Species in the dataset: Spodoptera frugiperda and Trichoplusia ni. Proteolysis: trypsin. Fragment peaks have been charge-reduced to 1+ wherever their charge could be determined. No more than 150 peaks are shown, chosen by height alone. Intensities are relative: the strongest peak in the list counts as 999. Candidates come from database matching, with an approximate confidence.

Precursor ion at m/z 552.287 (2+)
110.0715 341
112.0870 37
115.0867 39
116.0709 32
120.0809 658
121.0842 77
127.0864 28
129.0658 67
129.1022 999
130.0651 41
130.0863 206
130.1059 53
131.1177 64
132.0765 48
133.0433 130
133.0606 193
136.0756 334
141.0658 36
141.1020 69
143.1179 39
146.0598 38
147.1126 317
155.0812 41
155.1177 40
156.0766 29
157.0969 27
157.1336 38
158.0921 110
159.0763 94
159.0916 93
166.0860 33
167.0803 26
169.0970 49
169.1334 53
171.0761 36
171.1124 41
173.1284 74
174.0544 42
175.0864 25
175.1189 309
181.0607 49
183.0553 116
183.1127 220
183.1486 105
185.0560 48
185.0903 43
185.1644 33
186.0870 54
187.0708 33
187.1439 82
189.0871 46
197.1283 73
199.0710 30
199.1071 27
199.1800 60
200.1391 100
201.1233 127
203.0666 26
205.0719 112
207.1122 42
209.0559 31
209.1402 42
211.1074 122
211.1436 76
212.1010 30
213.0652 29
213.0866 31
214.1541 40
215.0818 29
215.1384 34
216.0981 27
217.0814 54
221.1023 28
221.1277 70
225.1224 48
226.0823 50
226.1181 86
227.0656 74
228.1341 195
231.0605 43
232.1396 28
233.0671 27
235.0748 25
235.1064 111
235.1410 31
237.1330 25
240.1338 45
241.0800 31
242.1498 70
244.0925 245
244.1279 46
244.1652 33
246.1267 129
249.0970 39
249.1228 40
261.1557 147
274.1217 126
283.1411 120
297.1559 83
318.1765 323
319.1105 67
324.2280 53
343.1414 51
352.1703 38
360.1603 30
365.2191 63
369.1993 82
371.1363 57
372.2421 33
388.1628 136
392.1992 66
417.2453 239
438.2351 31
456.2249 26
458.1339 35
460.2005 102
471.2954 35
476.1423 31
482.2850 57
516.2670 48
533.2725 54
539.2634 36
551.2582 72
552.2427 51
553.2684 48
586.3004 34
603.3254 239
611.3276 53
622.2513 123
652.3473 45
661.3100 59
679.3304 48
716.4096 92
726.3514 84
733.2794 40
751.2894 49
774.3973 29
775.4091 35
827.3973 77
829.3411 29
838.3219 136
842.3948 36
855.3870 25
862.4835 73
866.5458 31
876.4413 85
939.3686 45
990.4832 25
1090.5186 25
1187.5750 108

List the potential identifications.
LNC[Carbamidomethyl]LWVGNK [99%]

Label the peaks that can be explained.
129.1022 y1-H2O | 130.0863 y1-NH3 | 130.1059 y1-H2O iso1 | 133.0433 imm. C(cam) | 147.1126 y1 | 159.0916 imm. W | 200.1391 a2 | 211.1074 b2-NH3 | 228.1341 b2 | 244.1279 y2-NH3 | 261.1557 y2 | 318.1765 y3 | 371.1363 b3-NH3 | 388.1628 b3 | 417.2453 y4 | 460.2005 int(C[Carbamidomethyl]LW) | 586.3004 y5-NH3 | 603.3254 y5 | 716.4096 y6 | 876.4413 y7 | 990.4832 y8

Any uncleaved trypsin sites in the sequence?
No site was missed.

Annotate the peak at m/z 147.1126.
The annotation at m/z 147.1126 is y1, which stands for the last residue (K), charge 1+.